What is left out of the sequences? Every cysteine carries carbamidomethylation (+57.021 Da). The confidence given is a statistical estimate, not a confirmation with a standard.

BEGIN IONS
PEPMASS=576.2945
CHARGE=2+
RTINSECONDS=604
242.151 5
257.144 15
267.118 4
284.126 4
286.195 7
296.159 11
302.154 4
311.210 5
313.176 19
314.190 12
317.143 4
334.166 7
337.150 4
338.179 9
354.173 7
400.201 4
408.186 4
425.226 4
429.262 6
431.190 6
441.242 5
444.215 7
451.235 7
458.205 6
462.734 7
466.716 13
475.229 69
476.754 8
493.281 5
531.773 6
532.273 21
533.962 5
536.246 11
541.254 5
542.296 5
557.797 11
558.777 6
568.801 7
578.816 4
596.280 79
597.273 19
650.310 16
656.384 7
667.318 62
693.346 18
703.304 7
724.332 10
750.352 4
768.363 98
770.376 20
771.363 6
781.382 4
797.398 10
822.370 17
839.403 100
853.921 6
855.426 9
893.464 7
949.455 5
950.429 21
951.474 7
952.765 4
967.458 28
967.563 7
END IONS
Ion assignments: y2+ (338.179) | y5+ (596.280) | y6+ (667.318) | y6++ (334.166) | y7+ (768.363) | y8+ (839.403) | y9+ (967.458) | y3-NH3+ (408.186) | y7-H2O+ (750.352) | y8-NH3+ (822.370) | y9-H2O+ (949.455) | y9-NH3+ (950.429) | y9-H2O++ (475.229) | y10-H2O++ (531.773) | b3-NH3+ (296.159) | internal LQ (242.151)
Leading candidate: ALQATAGNSYR
Confidence: 99%
Molecular formula: C48H78N16O17; Monoisotopic mass: 1150.5731 Da; Mass error: +1.2 ppm; Share of listed intensity explained: 57%; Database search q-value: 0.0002; Neutral mass: 1150.574 Da; Order not shown by the fragments: A1-L2, G7-S9, Y10-R11

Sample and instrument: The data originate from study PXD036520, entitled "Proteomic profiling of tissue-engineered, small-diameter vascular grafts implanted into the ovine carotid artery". Taxon: Ovis aries. Protease: trypsin. Tandem mass spectra were obtained on timsTOF Pro.